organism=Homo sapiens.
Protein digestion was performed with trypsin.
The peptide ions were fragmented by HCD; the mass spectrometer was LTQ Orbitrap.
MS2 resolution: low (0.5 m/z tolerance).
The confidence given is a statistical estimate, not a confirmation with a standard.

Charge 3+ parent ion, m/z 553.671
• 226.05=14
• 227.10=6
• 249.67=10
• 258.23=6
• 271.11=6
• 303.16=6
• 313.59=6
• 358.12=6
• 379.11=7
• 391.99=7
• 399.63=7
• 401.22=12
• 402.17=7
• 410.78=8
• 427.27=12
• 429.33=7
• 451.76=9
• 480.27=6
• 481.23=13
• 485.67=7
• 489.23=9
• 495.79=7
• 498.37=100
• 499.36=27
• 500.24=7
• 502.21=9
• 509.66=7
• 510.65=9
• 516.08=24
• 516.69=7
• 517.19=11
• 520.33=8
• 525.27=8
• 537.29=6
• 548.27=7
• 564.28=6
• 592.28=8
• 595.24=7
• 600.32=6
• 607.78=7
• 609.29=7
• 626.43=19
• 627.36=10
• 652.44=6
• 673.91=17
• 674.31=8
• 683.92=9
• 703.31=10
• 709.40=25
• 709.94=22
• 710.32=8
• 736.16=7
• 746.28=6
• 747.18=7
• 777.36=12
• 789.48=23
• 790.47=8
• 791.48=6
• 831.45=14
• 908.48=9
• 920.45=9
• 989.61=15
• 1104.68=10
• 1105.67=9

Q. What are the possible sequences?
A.
* LKANKDSLYKPILR | almost certain

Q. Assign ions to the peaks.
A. y3 at 401.22, y4 at 498.37, y4++ at 249.67, y5 at 626.43, y6 at 789.48, y7++ at 451.76, y8 at 989.61, y9 at 1104.68, y11++ at 673.91, y12++ at 709.40, y13+++ at 516.08, b4 at 427.27, b7++ at 379.11, y4-NH3 at 481.23, b5-H2O at 537.29, b6-H2O at 652.44, y4 iso1 at 499.36, y5 iso1 at 627.36, y6 iso1 at 790.47, y9 iso1 at 1105.67

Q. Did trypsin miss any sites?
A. Uncut after K2 and K5; total 2.

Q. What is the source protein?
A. Ribosome biogenesis protein BMS1 homolog (BMS1, Q14692), residues 1143 to 1156.

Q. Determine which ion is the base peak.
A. mz=498.37; ion=y4; description=the last 4 residues (PILR), charge 1+